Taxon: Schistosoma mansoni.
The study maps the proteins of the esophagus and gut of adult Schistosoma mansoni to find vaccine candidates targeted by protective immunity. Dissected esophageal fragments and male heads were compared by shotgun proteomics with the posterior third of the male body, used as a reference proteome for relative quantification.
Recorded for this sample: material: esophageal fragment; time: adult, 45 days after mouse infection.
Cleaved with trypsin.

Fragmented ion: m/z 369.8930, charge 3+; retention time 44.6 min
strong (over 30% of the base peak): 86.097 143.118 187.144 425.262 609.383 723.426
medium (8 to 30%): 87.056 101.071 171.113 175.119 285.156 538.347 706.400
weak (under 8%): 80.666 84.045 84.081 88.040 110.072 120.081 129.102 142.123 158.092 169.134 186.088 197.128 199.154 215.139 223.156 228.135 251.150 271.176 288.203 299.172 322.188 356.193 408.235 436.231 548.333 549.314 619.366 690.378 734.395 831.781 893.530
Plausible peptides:
  TLGINALHIR: high
Modifications: none
Share of listed intensity explained: 89%
From protein: Putative 40s ribosomal protein S14 (G4VHS0)
Measured neutral mass: 1106.657 Da
Stretches of unproven order: T1-L2, G3-I4
Fragment matches:
  86.10 imm L/I
  87.06 imm N
  110.07 imm H
  143.12 int LG-CO
  158.09 y1-NH3
  171.11 int LG
  175.12 y1
  186.09 int NA
  187.14 a2
  197.13 b2-H2O
  215.14 b2
  223.16 int LH-CO
  228.14 int IN
  251.15 int LH
  271.18 y2-NH3
  285.16 int GIN
  288.20 y2
  299.17 int INA
  322.19 int ALH
  356.19 int GINA
  408.24 y3-NH3
  425.26 y3
  436.23 int NALH
  538.35 y4
  609.38 y5
  706.40 y6-NH3
  723.43 y6
  893.53 y8